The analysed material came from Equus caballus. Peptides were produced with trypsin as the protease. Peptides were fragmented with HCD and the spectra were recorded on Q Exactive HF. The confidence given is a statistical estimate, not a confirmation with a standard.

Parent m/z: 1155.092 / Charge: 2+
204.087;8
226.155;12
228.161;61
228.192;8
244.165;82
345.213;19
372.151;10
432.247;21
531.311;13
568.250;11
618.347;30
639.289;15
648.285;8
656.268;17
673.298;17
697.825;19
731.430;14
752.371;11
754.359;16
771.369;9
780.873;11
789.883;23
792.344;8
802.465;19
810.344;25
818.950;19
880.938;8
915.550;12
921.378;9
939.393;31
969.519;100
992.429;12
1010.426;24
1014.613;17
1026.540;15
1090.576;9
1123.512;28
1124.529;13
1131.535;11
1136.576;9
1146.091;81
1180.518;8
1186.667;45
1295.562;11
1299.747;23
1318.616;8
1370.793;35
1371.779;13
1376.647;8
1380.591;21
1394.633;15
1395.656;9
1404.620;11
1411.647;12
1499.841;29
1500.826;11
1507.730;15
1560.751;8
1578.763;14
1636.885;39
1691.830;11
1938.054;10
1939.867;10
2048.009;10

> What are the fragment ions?
244.165 [y2], 345.213 [y3], 432.247 [y4], 531.311 [y5], 618.347 [y6], 731.430 [y7], 802.465 [y8], 915.550 [y9], 1014.613 [y10], 1186.667 [y12], 1299.747 [y13], 1370.793 [y14], 1499.841 [y15], 1636.885 [y16], 818.950 [y16 2+], 1938.054 [y19], 969.519 [y19 2+], 1026.540 [y20 2+], 1090.576 [y22 2+], 372.151 [b4], 673.298 [b7], 810.344 [b8], 939.393 [b9], 1010.426 [b10], 1123.512 [b11], 1180.518 [b12], 1295.562 [b13], 648.285 [b13 2+], 1394.633 [b14], 697.825 [b14 2+], 1507.730 [b15], 754.359 [b15 2+], 1578.763 [b16], 789.883 [b16 2+], 1691.830 [b17], 226.155 [y2-H2O], 656.268 [b7-NH3], 792.344 [b8-H2O], 921.378 [b9-H2O], 992.429 [b10-H2O], 639.289 [b13-H2O 2+], 1376.647 [b14-H2O], 1560.751 [b16-H2O], 780.873 [b16-H2O 2+], 880.938 [b18-H2O 2+], 2048.009 [b21-H2O], 1146.091 [precursor-H2O 2+], 568.250 [int. PGFHE]

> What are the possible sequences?
EGANPGFHEAIGDVLALSVSTPK (confidence 0.99)

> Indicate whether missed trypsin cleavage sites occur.
There are none.

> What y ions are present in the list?
y2, y3, y4, y5, y6, y7, y8, y9, y10, y12, y13, y14, y15, y16, y19, y20 and y22.

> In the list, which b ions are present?
b4, b7, b8, b9, b10, b11, b12, b13, b14, b15, b16 and b17.

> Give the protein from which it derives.
Angiotensin-converting enzyme (ACE, F6ZSR4), residues 1028 to 1050.